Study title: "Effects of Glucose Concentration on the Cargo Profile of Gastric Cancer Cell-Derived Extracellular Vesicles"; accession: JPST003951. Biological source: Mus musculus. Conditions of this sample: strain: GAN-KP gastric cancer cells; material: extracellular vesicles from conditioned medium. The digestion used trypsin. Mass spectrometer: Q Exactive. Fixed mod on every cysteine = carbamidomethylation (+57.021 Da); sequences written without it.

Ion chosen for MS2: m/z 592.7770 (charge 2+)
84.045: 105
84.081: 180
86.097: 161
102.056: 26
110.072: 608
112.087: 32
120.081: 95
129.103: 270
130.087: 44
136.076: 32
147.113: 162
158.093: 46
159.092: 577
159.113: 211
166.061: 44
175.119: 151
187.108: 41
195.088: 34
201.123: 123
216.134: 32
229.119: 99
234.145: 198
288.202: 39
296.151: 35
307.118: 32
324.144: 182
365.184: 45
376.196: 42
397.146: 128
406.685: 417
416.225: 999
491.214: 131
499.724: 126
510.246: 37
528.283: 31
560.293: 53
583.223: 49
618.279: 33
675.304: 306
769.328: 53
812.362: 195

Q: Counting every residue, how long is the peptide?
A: Peptide length = 11 residues.

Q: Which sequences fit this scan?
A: SVWHGSDPSGR
Confidence in the match: 0.99

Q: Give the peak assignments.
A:
m/z 416.225: y4
m/z 110.072: H immonium
m/z 159.092: W immonium
m/z 406.685: y8^2
m/z 675.304: y7
m/z 159.113: a2
m/z 812.362: y8
m/z 324.144: int WH
m/z 175.119: y1
m/z 491.214: y9-NH3^2
m/z 397.146: int HGSD
m/z 499.724: y9^2
m/z 769.328: b7
m/z 158.093: y1-NH3
m/z 187.108: b2
m/z 510.246: b4
m/z 296.151: int WH-CO
m/z 195.088: int HG
m/z 618.279: y6
m/z 112.087: R-NH3 immonium

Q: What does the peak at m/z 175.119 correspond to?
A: The peak at m/z 175.119 is the ion y1, which here means the last residue (R), charge 1+.

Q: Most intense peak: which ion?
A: Peak m/z 416.225 -> y4: the last 4 residues (PSGR), charge 1+.

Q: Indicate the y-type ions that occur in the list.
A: y1, y4, y6, y7, y8 and y9.

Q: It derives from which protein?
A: Collagen alpha-1(XVIII) chain (Col18a1, P39061), residues 1708 to 1718.